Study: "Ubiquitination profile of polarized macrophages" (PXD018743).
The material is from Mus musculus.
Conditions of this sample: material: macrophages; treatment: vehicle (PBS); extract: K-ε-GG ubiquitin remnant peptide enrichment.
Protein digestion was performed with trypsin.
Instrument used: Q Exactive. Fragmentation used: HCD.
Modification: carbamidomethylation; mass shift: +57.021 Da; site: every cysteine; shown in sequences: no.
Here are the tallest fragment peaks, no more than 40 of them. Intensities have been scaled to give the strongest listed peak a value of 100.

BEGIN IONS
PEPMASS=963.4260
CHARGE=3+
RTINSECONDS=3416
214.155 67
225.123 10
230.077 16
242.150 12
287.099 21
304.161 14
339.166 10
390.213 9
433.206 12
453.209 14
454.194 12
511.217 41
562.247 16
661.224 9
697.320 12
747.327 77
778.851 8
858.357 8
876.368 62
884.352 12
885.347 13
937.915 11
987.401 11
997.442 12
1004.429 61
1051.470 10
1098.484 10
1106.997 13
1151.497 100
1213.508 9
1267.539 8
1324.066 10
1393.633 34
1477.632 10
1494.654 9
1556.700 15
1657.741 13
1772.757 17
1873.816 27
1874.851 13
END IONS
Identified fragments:
304.161 → y2+ +ER
433.206 → y3+ +E
562.247 → y4+ +E
747.327 → y6+ +GQ
876.368 → y7+ +E
1004.429 → y8+ +Q
1151.497 → y9+ +F
1393.633 → y10+ +K[GG]
697.320 → y10++
1556.700 → y11+ +Y
778.851 → y11++
1657.741 → y12+ +T
1772.757 → y13+ +D
1873.816 → y14+ +T
1051.470 → y16++ +DI
1324.066 → y22++
242.150 → b2+ +QI
858.357 → y7-H2O+
987.401 → y8-NH3+
225.123 → b2-NH3+
339.166 → b4-NH3+
453.209 → b5-H2O+
454.194 → b5-NH3+
511.217 → b6-NH3+
884.352 → b9-H2O+
885.347 → b9-NH3+
997.442 → b10-H2O+
1098.484 → b11-H2O+
1213.508 → b12-H2O+
1477.632 → b14-H2O+
214.155 → a2+
230.077 → int. GGD
287.099 → int. GGDG
390.213 → int. K[GG]F
Candidate peptides:
1) QIGGDGMQDITDTYK[GG]FQEGQEEER	0.99
PTMs: a diglycine remnant of ubiquitin on K15
Molecular formula: C119H182N34O48S
Backbone bonds with an ion: 14 of 23
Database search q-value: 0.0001
Measured neutral mass: 2887.256 Da